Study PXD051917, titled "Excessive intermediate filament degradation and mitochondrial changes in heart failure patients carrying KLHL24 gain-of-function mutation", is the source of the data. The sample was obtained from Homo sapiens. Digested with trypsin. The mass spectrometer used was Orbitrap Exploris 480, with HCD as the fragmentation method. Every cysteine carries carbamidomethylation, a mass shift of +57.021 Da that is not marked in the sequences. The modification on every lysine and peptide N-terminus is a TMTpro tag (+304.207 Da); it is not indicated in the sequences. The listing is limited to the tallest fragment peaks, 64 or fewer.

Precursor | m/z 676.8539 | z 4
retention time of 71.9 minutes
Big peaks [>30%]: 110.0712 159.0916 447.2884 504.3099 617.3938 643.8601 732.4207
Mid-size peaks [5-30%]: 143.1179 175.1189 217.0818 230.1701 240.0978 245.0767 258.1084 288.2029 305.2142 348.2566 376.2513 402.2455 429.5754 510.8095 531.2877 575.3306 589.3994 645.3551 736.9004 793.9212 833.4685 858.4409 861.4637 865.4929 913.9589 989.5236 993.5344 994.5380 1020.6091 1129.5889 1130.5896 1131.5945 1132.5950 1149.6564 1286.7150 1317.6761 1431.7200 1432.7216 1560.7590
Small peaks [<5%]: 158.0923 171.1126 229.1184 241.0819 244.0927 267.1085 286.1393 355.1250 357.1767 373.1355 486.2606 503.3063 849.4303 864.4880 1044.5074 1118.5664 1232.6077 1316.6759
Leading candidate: AAGIDEQENWHEGKENIR (prob. 0.99)
PTMs: only the fixed ones
Molecular formula: C104[13C]14H184N30[15N]4O38
Precursor error: +0.1 ppm
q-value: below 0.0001
Organism: Homo sapiens
Measured neutral mass: 2703.386 Da
Stretches of unproven order: G13-K14
Peak identities: 110.0712 = immonium H; 143.1179 = GI-CO internal; 158.0923 = y1-NH3; 159.0916 = immonium W; 171.1126 = GI internal; 175.1189 = y1; 217.0818 = DE-CO internal; 229.1184 = ID internal; 240.0978 = EQ-H2O internal; 244.0927 = EN internal; 245.0767 = DE internal; 258.1084 = EQ internal; 267.1085 = HE internal; 286.1393 = GID internal; 288.2029 = y2; 305.2142 = tag ion; 348.2566 = a1; 355.1250 = DEQ-H2O internal; 357.1767 = ENI internal; 373.1355 = DEQ internal; 376.2513 = b1; 402.2455 = y3; 429.5754 = y8(3+); 447.2884 = b2; 504.3099 = b3; 510.8095 = y6(2+); 531.2877 = y4; 575.3306 = y7(2+); 589.3994 = a4; 617.3938 = b4; 643.8601 = y8(2+); 732.4207 = b5; 736.9004 = y9(2+); 793.9212 = y10(2+); 833.4685 = a6; 849.4303 = y11-H2O(2+); 858.4409 = y11(2+); 861.4637 = b6; 913.9589 = y12-NH3(2+); 989.5236 = b7; 1020.6091 = y6; 1044.5074 = y14(2+); 1118.5664 = b8; 1149.6564 = y7; 1232.6077 = b9; 1286.7150 = y8